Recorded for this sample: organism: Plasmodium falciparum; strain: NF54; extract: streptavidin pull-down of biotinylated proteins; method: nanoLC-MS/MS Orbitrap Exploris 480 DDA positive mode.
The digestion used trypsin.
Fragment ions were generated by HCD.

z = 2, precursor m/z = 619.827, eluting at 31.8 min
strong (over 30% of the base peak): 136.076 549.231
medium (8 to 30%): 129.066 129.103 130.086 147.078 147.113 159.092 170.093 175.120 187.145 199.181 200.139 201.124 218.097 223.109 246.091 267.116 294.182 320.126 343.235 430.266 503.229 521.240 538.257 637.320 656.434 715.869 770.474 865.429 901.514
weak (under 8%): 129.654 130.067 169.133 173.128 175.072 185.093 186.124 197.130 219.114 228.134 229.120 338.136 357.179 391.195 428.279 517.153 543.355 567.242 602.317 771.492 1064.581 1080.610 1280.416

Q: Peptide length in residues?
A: Residues: 11.

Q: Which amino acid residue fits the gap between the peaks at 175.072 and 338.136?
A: The spacing of 163.064 matches tyrosine (Y), whose residue mass is 163.063.

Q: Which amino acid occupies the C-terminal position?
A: Lysine (K)

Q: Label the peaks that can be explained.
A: 147.113 y1, 343.235 y3, 430.266 y4, 543.355 y5, 656.434 y6, 770.474 y7, 901.514 y8, 1064.581 y9, 175.072 b2, 338.136 b3, 129.103 y1-H2O, 130.086 y1-NH3, 320.126 b3-H2O, 147.078 a2, 169.133 PV-CO internal, 173.128 IS-CO internal, 185.093 SP internal, 197.130 PV internal, 200.139 NL-CO internal, 201.124 IS internal, 218.097 MN-CO internal, 228.134 NL internal, 246.091 MN internal, 136.076 Y immonium

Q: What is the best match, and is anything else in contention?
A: SSYMNLISPVK
Confidence: firm, 99%

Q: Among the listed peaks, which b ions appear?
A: b2 and b3.